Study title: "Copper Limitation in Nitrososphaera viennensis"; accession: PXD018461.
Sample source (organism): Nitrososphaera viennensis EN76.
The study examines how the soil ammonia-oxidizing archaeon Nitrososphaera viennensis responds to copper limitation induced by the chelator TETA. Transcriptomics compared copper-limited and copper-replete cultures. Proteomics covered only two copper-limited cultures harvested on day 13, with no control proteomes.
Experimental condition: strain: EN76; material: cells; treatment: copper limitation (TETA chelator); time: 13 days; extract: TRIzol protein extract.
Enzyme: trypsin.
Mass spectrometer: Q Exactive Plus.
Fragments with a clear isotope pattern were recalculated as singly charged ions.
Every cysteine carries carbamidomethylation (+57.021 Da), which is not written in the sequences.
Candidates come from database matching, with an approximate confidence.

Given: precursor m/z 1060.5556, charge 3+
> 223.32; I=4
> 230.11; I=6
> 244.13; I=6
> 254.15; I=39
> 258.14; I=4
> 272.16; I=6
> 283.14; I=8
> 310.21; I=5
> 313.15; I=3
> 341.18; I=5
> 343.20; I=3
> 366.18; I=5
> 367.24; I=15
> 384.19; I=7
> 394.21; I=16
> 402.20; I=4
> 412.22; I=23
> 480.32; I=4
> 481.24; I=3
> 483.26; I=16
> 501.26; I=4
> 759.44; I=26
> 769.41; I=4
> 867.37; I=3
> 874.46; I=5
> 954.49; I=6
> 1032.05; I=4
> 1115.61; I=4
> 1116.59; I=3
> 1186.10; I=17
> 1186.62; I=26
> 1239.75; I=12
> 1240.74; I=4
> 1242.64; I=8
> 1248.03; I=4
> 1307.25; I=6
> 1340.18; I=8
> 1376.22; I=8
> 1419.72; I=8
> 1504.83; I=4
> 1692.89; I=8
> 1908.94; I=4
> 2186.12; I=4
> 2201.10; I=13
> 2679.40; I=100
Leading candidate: VTAASAPVLGIYETDSTGFLAQLDVRDLEK (90%)
Formula: C141H227N35O48; Mass error: +1.6 ppm; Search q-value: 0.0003; Protein's organism: Nitrososphaera viennensis
Labelled peaks: 230.11 (int(AAS)); 244.13 (int(TAA)); 254.15 (b3-H2O); 258.14 (y2-H2O); 272.16 (b3); 310.21 (int(PVL)); 343.20 (b4); 367.24 (int(PVLG)); 412.22 (b5-H2O); 480.32 (int(PVLGI)); 483.26 (b6-H2O); 501.26 (b6); 759.44 (y6); 874.46 (y7); 954.49 (y17^2); 1115.61 (y9); 2679.40 (y24)